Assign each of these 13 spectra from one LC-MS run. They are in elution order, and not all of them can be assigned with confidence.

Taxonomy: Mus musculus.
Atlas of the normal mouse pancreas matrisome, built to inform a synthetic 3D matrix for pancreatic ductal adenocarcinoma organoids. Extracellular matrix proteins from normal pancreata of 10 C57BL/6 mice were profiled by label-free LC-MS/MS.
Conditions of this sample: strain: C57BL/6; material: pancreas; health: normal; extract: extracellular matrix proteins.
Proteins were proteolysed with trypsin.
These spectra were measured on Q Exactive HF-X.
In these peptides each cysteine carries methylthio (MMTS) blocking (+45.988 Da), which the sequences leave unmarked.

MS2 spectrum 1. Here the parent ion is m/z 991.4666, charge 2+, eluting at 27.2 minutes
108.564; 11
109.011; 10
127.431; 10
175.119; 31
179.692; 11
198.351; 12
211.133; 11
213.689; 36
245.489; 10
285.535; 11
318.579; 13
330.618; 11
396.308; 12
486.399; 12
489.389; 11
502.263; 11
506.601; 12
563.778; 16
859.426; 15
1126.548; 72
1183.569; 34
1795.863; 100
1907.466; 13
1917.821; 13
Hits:
1. GEP(ox)GSVGAQGPP(ox)GPSGEEGKR (35%)
Annotation:
| m/z | ion |
|---|---|
| 1795.86 | y(19) |
| 1126.55 | y(11) |
| 1183.57 | y(12) |
| 175.12 | y(1) |
| 563.78 | y(11)(2+) |
| 859.43 | y(8) |

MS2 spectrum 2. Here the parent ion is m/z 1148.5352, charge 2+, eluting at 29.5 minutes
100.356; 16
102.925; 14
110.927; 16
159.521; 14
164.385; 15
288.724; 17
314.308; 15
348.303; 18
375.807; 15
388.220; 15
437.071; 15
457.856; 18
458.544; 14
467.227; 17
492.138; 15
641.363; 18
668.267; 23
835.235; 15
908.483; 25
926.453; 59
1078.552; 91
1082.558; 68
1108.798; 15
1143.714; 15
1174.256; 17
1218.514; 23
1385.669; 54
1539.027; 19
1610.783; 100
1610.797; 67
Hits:
1. GENGSP(ox)GAPGAP(ox)GHP(ox)GPP(ox)GPVGPSGK (35%)
Annotation:
| m/z | ion |
|---|---|
| 1078.55 | y(12) |
| 1610.80 | y(18) |
| 926.45 | y(21)(2+) |
| 1385.67 | y(15) |
| 908.48 | y(10) |
| 668.27 | b(8)-H2O |
| 1218.51 | b(14) |
| 641.36 | y(7) |
| 467.23 | internal-P(ox)GAPGA |
| 388.22 | y(4) |

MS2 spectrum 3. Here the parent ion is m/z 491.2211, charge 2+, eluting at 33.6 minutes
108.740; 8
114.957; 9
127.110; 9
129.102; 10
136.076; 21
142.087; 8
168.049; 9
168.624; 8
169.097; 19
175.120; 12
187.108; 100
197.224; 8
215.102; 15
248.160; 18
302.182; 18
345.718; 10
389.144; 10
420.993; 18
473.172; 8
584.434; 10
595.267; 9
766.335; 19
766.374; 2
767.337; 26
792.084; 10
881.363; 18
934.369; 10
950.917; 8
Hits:
1. VDGNCTGLR at M+1 (99%)
Annotation:
| m/z | ion |
|---|---|
| 187.11 | a(2) |
| 767.34 | y(7) iso1 |
| 766.34 | y(7) |
| 881.36 | y(8) |
| 215.10 | b(2) |
| 175.12 | y(1) |
| 595.27 | y(5) |

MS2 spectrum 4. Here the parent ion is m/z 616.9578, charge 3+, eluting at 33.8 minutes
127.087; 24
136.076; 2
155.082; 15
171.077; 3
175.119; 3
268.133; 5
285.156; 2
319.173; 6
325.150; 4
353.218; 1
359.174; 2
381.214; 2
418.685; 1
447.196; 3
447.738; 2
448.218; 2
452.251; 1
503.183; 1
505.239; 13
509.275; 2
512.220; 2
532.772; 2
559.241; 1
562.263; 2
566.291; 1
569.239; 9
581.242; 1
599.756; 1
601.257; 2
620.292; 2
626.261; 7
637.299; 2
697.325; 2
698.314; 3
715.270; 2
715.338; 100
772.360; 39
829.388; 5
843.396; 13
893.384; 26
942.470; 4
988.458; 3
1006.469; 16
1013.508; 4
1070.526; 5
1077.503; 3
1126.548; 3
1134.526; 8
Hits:
1. GPP(ox)GPM(ox)GPP(ox)GLAGPP(ox)GESGR (45%)
2. GPP(ox)GP(ox)MGPP(ox)GLAGPP(ox)GESGR (25%)
Same sequence; the site is what is uncertain.
Annotation, assuming the first:
| m/z | ion |
|---|---|
| 715.34 | y(7) |
| 772.36 | y(8) |
| 893.38 | b(10) |
| 127.09 | a(2) |
| 1006.47 | b(11) |
| 155.08 | b(2) |
| 505.24 | y(5) |
| 843.40 | y(9) |
| 569.24 | b(6) |
| 1134.53 | b(13) |
| 626.26 | b(7) |
| 319.17 | y(3) |
| 1070.53 | b(13)-CH4SO |
| 829.39 | b(10)-CH4SO |
| 268.13 | b(3) |
| 942.47 | b(11)-CH4SO |
| 1013.51 | y(11) |
| 325.15 | b(4) |
| 1126.55 | y(12) |
| 988.46 | b(11)-H2O |
| 171.08 | internal-P(ox)G |
| 698.31 | y(7)-NH3 |
| 1077.50 | b(12) |
| 175.12 | y(1) |
| 512.22 | internal-PP(ox)GPM(ox) |
| 448.22 | y(4) |
| 562.26 | b(7)-CH4SO |
| 601.26 | y(6)-NH3 |
| 697.33 | y(7)-H2O |
| 381.21 | internal-PP(ox)GL |
| 509.28 | internal-PP(ox)GLAG |
| 452.25 | internal-PP(ox)GLA |

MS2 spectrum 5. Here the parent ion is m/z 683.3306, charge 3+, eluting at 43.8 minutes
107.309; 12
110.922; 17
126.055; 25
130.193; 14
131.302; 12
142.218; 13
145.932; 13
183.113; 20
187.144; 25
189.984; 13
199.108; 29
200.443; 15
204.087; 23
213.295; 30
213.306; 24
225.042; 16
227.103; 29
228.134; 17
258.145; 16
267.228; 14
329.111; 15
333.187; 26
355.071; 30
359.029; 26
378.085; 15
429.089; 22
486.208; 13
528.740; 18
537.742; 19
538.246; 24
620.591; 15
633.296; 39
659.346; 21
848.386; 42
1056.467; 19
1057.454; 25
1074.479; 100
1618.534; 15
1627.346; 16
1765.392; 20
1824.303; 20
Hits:
1. LSGISMDVAVPENTGQDSAR at M+1 (90%)
Annotation:
| m/z | ion |
|---|---|
| 1074.48 | y(10) |
| 848.39 | y(8) |
| 633.30 | y(6) |
| 333.19 | y(3) |
| 1057.45 | y(10)-NH3 |
| 538.25 | y(10)(2+) iso1 |
| 183.11 | b(2)-H2O |
| 537.74 | y(10)(2+) |
| 1056.47 | y(10)-H2O |
| 528.74 | y(10)-H2O(2+) |
| 258.15 | b(3) |

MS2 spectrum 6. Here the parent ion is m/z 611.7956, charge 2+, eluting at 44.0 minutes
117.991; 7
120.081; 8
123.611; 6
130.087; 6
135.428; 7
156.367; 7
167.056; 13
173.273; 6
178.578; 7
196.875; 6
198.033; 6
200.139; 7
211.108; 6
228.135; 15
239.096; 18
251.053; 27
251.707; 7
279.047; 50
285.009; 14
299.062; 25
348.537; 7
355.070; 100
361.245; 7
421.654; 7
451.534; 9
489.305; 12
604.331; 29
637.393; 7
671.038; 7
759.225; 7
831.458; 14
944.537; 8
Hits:
1. CEININ(deam)GATLK (98%)
Annotation:
| m/z | ion |
|---|---|
| 279.05 | b(2) |
| 604.33 | y(6) |
| 251.05 | a(2) |
| 831.46 | y(8) |
| 489.31 | y(5) |
| 944.54 | y(9) |
| 361.25 | y(3) |
| 130.09 | y(1)-NH3 |

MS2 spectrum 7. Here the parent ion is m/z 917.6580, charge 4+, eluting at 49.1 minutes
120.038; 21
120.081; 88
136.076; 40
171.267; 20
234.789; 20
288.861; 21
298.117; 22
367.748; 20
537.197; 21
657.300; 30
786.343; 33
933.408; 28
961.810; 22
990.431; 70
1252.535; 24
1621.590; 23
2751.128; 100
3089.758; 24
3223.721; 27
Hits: unassigned

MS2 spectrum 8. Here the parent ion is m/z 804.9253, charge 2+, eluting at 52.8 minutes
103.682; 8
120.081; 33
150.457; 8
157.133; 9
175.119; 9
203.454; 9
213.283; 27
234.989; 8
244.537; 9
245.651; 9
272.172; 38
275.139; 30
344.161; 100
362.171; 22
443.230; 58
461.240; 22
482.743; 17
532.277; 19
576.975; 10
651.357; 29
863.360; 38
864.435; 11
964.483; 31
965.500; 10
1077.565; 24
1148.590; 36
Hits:
1. (fo)-VFSVAITPDHLEPR (90%)
Annotation:
| m/z | ion |
|---|---|
| 344.16 | b(3)-H2O |
| 443.23 | b(4)-H2O |
| 272.17 | y(2) |
| 120.08 | F immonium |
| 964.48 | y(8) |
| 275.14 | b(2) |
| 651.36 | y(5) |
| 1077.57 | y(9) |
| 362.17 | b(3) |
| 461.24 | b(4) |
| 532.28 | b(5) |
| 482.74 | y(8)(2+) |
| 175.12 | y(1) |

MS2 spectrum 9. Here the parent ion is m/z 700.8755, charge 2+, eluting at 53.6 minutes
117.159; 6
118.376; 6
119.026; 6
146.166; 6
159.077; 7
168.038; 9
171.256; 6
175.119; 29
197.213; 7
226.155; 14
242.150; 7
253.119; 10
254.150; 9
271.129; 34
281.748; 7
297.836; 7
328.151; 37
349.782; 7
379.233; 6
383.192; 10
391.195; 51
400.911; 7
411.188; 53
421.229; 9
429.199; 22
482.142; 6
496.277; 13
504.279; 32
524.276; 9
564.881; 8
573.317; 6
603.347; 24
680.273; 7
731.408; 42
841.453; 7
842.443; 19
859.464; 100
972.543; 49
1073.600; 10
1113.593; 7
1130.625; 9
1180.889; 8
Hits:
1. (fo)-ELGTIQQVISER (85%)
Annotation:
| m/z | ion |
|---|---|
| 859.46 | y(7) |
| 411.19 | b(4)-H2O |
| 391.20 | y(3) |
| 972.54 | y(8) |
| 731.41 | y(6) |
| 328.15 | b(3) |
| 271.13 | b(2) |
| 504.28 | y(4) |
| 175.12 | y(1) |
| 603.35 | y(5) |
| 429.20 | b(4) |
| 842.44 | y(7)-NH3 |
| 1073.60 | y(9) |
| 253.12 | b(2)-H2O |
| 421.23 | y(7)-H2O(2+) |
| 1130.63 | y(10) |
| 524.28 | b(5)-H2O |
| 159.08 | internal-GT |
| 1113.59 | y(10)-NH3 |
| 242.15 | internal-IQ |
| 841.45 | y(7)-H2O |

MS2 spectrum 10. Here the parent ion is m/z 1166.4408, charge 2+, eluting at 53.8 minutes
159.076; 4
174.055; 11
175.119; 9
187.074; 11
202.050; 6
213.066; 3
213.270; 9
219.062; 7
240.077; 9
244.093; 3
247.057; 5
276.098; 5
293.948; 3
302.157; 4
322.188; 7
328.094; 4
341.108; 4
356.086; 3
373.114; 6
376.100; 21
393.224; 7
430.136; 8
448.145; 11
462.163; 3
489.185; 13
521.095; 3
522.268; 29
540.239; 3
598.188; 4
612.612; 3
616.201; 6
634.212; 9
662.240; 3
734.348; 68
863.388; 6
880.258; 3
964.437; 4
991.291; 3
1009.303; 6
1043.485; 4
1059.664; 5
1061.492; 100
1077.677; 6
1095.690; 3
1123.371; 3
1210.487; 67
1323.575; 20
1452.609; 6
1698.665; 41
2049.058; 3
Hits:
1. GEGW(diox)GDPCELCPTEPDEAFR (90%)
Annotation:
| m/z | ion |
|---|---|
| 1061.49 | y(9) |
| 734.35 | y(6) |
| 1210.49 | y(10) |
| 1698.67 | y(14) |
| 522.27 | y(4) |
| 376.10 | internal-PCE |
| 1323.58 | y(11) |
| 489.19 | internal-PCEL |
| 448.15 | internal-GW(diox)GD |
| 187.07 | b(2) |
| 634.21 | b(6) |
| 175.12 | y(1) |
| 393.22 | y(3) |
| 219.06 | internal-PC-CO |
| 322.19 | y(2) |
| 1009.30 | b(9) |
| 616.20 | b(6)-H2O |
| 1452.61 | y(12) |
| 863.39 | y(7) |
| 276.10 | internal-GW(diox) |
| 247.06 | internal-PC |
| 964.44 | y(8) |
| 159.08 | a(2) |
| 1043.49 | y(9)-H2O |
| 991.29 | b(9)-H2O |
| 880.26 | b(8) |
| 244.09 | b(3) |
| 462.16 | b(4) |

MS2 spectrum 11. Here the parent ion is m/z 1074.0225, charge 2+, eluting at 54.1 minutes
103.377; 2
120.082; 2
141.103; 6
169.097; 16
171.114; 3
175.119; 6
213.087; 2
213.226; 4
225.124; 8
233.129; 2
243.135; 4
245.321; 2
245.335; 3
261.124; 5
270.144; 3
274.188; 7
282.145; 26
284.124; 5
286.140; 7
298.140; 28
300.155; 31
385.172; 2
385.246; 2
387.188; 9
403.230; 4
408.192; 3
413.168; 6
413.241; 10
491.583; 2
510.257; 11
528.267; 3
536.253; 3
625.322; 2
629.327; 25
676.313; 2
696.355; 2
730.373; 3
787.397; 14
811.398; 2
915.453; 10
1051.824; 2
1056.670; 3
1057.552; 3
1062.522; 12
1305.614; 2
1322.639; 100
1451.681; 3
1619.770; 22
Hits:
1. (fo)-ITGLDPAEPYFQGTPEEVR (85%)
Annotation:
| m/z | ion |
|---|---|
| 1322.64 | y(11) |
| 300.16 | b(3) |
| 298.14 | internal-PAE |
| 282.15 | b(3)-H2O |
| 629.33 | y(5) |
| 1619.77 | y(14) |
| 169.10 | internal-PA |
| 787.40 | y(7) |
| 1062.52 | y(9) |
| 510.26 | b(5)-H2O |
| 413.24 | b(4) |
| 915.45 | y(8) |
| 387.19 | internal-TGLD |
| 225.12 | b(2)-H2O |
| 286.14 | internal-GLD |
| 274.19 | y(2) |
| 413.17 | internal-DPAE |
| 175.12 | y(1) |
| 141.10 | internal-PA-CO |
| 261.12 | internal-PY |
| 284.12 | internal-DPA |
| 403.23 | y(3) |
| 243.14 | b(2) |
| 528.27 | b(5) |
| 1451.68 | y(12) |
| 536.25 | internal-PYFQ |
| 408.19 | internal-PYF |
| 730.37 | y(6) |
| 171.11 | internal-GL |
| 385.17 | internal-GTPE |
| 233.13 | internal-PY-CO |
| 213.09 | internal-DP |
| 1305.61 | y(11)-NH3 |
| 625.32 | b(6) |
| 385.25 | a(4) |
| 696.36 | b(7) |
| 120.08 | F immonium |

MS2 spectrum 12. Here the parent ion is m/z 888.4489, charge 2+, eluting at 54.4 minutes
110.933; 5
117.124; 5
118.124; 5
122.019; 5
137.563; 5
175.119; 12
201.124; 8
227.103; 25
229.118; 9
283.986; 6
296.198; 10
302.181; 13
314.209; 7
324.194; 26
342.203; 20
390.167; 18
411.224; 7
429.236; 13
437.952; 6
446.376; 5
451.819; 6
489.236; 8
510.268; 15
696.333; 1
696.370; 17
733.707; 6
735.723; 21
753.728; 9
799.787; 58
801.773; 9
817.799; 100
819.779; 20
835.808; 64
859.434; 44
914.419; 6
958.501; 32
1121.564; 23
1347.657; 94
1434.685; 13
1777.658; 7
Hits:
1. (fo)-ISLSPEYVYSVSTFR (85%)
Annotation:
| m/z | ion |
|---|---|
| 1347.66 | y(11) |
| 859.43 | y(7) |
| 958.50 | y(8) |
| 324.19 | b(3)-H2O |
| 227.10 | internal-PE |
| 1121.56 | y(9) |
| 342.20 | b(3) |
| 390.17 | internal-PEY |
| 696.37 | y(6) |
| 510.27 | y(4) |
| 429.24 | b(4) |
| 1434.69 | y(12) |
| 175.12 | y(1) |
| 229.12 | b(2) |
| 201.12 | a(2) |
| 489.24 | internal-PEYV |
| 411.22 | b(4)-H2O |
| 314.21 | a(3) |

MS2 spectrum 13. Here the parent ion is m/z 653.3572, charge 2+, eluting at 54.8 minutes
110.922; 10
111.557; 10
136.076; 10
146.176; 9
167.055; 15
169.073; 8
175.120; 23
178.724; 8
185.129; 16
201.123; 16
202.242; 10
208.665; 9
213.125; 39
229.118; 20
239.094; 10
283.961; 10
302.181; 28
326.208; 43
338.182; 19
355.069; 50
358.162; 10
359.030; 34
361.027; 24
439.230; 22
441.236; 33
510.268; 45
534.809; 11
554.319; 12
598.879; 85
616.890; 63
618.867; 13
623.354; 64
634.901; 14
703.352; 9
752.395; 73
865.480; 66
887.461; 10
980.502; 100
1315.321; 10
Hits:
1. (fo)-LALDLEIATYR (80%)
2. (fo)-LALDIEIATYR (5%)
I/L variants: identical fragment masses.
Annotation, assuming the first:
| m/z | ion |
|---|---|
| 980.50 | y(8) |
| 752.40 | y(6) |
| 865.48 | y(7) |
| 623.35 | y(5) |
| 510.27 | y(4) |
| 326.21 | b(3) |
| 213.13 | b(2) |
| 441.24 | b(4) |
| 175.12 | y(1) |
| 439.23 | y(3) |
| 229.12 | internal-LD |
| 338.18 | y(2) |
| 185.13 | a(2) |
| 201.12 | internal-LD-CO |
| 554.32 | b(5) |
| 358.16 | internal-DLE |
| 136.08 | Y immonium |